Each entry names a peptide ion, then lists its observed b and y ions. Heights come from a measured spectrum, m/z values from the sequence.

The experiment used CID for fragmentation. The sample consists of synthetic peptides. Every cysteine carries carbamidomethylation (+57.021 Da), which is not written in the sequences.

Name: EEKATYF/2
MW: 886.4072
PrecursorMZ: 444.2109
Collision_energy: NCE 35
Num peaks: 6
166.086 999 y1
329.150 365 y2
430.197 96 y3
501.234 19 y4
629.329 58 y5
722.336 96 b6

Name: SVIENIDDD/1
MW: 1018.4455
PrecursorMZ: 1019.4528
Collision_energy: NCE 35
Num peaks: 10
300.192 10 b3
364.099 50 y3
429.234 60 b4
543.277 180 b5
591.226 90 y5
656.361 999 b6
720.268 310 y6
771.388 340 b7
833.352 330 y7
886.415 819 b8

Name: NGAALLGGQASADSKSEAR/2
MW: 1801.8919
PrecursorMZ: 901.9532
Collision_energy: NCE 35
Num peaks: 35
314.146 40 b4
375.199 20 y3
427.230 80 b5
462.231 110 y4
540.314 70 b6
590.326 10 y5
632.300 80 y13^2
654.357 10 b8
671.341 40 b15^2
677.358 629 y6
688.842 70 y14^2
745.384 150 y15^2
779.379 30 b17^2
780.902 240 y16^2
782.416 30 b9
792.385 150 y7
814.897 30 b18^2
816.421 100 y17^2
844.932 130 y18^2
853.453 110 b10
863.422 190 y8
940.485 30 b11
950.454 340 y9
1011.522 20 b12
1021.491 310 y10
1126.549 200 b13
1149.549 100 y11
1206.571 320 y12
1263.592 999 y13
1341.676 50 b15
1376.676 370 y14
1489.760 80 y15
1557.750 110 b17
1560.798 30 y16
1628.787 30 b18

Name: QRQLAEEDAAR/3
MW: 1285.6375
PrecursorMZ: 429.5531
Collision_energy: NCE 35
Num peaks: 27
159.100 60 y3^2
175.119 250 y1
207.116 40 b3^2
216.614 10 y4^2
246.156 280 y2
263.658 480 b4^2
281.135 140 y5^2
285.167 210 b2
299.177 999 b5^2
317.193 549 y3
345.656 410 y6^2
363.698 659 b6^2
381.175 220 y7^2
413.226 400 b3
432.220 20 y4
437.717 30 y8^2
485.733 440 b8^2
501.746 40 y9^2
521.252 290 b9^2
526.310 589 b4
556.770 120 b10^2
561.263 869 y5
579.797 60 y10^2
597.347 569 b5
690.305 949 y6
726.389 220 b6
761.342 150 y7

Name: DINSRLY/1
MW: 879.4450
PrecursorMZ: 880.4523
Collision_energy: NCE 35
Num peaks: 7
430.193 30 b4
451.266 20 y3
538.298 10 y4
586.294 230 b5
652.341 40 y5
699.378 120 b6
765.425 999 y6

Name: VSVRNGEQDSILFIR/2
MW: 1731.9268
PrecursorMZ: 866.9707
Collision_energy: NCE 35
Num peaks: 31
288.203 20 y2
371.696 10 b7^2
435.271 50 y3
442.277 60 b4
493.239 20 b9^2
496.282 10 y8^2
536.755 20 b10^2
548.355 70 y4
556.320 40 b5
560.803 10 y9^2
613.342 20 b6
649.839 10 b12^2
661.440 70 y5
723.373 40 b13^2
724.386 50 y12^2
742.384 200 b7
748.472 999 y6
773.920 110 y13^2
779.915 20 b14^2
817.436 40 y14^2
985.470 759 b9
991.557 140 y8
1072.502 50 b10
1120.600 50 y9
1177.621 80 y10
1185.586 90 b11
1291.664 140 y11
1298.670 90 b12
1445.738 50 b13
1447.765 20 y12
1558.822 90 b14

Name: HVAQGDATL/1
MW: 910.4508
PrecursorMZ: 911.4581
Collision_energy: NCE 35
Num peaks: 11
308.172 60 b3
419.214 20 y4
436.230 220 b4
476.235 80 y5
493.252 80 b5
604.294 210 y6
608.279 679 b6
675.331 759 y7
679.316 769 b7
774.399 70 y8
780.363 999 b8

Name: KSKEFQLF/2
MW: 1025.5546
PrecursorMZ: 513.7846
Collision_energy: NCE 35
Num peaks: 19
166.086 92 y1
216.134 61 b2
237.140 15 b4^2
279.170 277 y2
310.674 46 b5^2
344.229 108 b3
374.703 46 b6^2
406.221 61 y6^2
407.229 61 y3
431.245 999 b7^2
449.737 61 y7^2
473.272 138 b4
554.297 61 y4
620.340 154 b5
683.340 46 y5
748.399 492 b6
811.435 92 y6
861.483 230 b7
898.467 615 y7

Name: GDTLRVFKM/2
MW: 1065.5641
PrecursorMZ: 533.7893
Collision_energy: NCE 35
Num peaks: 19
173.056 30 b2
274.103 70 b3
278.153 150 y2
340.699 40 y5^2
387.187 20 b4
395.216 10 b7^2
397.241 20 y6^2
425.222 90 y3
447.765 999 y7^2
459.264 100 b8^2
505.279 110 y8^2
524.290 470 y4
543.289 130 b5
642.357 270 b6
680.391 90 y5
789.425 979 b7
793.475 50 y6
894.523 30 y7
917.520 260 b8

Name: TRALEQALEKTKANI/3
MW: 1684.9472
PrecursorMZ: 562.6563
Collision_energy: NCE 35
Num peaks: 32
246.145 14 y2
258.156 28 b2
286.164 14 b5^2
329.193 42 b3
337.713 14 y6^2
350.193 55 b6^2
385.711 97 b7^2
402.235 28 y7^2
442.277 83 b4
445.277 42 y4
458.777 83 y8^2
494.295 69 y9^2
506.775 28 b9^2
546.325 999 y5
570.822 28 b10^2
571.320 305 b5
621.346 83 b11^2
622.846 55 y11^2
674.420 194 y6
679.388 55 y12^2
685.394 125 b12^2
699.378 139 b6
714.906 42 y13^2
720.912 139 b13^2
770.416 416 b7
777.934 111 b14^2
803.462 166 y7
883.500 83 b8
916.546 69 y8
987.583 14 y9
1012.542 97 b9
1140.637 14 b10

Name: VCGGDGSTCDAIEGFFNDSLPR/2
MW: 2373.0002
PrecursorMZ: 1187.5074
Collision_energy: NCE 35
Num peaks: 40
385.256 30 y3
472.288 220 y4
489.176 50 b5
546.198 20 b6
587.315 110 y5
633.230 20 b7
647.825 20 y11^2
683.344 30 y12^2
701.358 220 y6
734.277 40 b8
740.857 10 y13^2
848.426 649 y7
871.396 30 y15^2
894.308 30 b9
914.912 60 y16^2
943.423 60 y17^2
995.495 230 y8
1000.936 50 y18^2
1009.335 160 b10
1029.447 70 y19^2
1052.516 999 y9
1057.958 300 y20^2
1080.372 190 b11
1137.973 180 y21^2
1181.559 10 y10
1193.456 20 b12
1294.643 330 y11
1322.499 250 b13
1365.680 240 y12
1379.520 50 b14
1480.707 150 y13
1526.589 200 b15
1640.737 130 y14
1673.657 50 b16
1741.785 100 y15
1787.700 30 b17
1828.817 50 y16
1885.839 130 y17
1902.727 70 b18
1989.759 20 b19

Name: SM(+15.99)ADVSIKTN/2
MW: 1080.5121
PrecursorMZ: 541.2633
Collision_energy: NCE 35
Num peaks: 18
234.108 210 y2
235.075 330 b2
281.663 20 y5^2
306.112 170 b3
362.203 649 y3
421.139 300 b4
424.713 180 b8^2
475.287 400 y4
497.747 90 y9^2
520.207 599 b5
562.320 999 y5
607.239 120 b6
661.388 370 y6
720.323 300 b7
776.415 320 y7
847.452 819 y8
848.418 440 b8
949.466 210 b9

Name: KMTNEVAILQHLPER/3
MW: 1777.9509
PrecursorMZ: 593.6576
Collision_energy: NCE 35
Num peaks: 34
175.119 71 y1
260.143 31 b2
326.182 102 y5^2
361.190 10 b3
387.694 20 b7^2
390.212 20 y6^2
401.214 428 y3
444.236 20 b8^2
446.754 133 y7^2
500.778 51 b9^2
503.296 61 y8^2
514.298 275 y4
538.814 71 y9^2
564.808 92 b10^2
588.348 306 y10^2
604.276 20 b5
633.337 255 b11^2
651.357 398 y5
652.870 194 y11^2
689.879 275 b12^2
703.344 51 b6
709.891 61 y12^2
738.406 20 b13^2
760.415 550 y13^2
774.381 122 b7
779.416 163 y6
802.927 275 b14^2
825.935 999 y14^2
887.466 194 b8
892.500 92 y7
1000.550 71 b9
1005.584 31 y8
1076.621 31 y9
1128.608 82 b10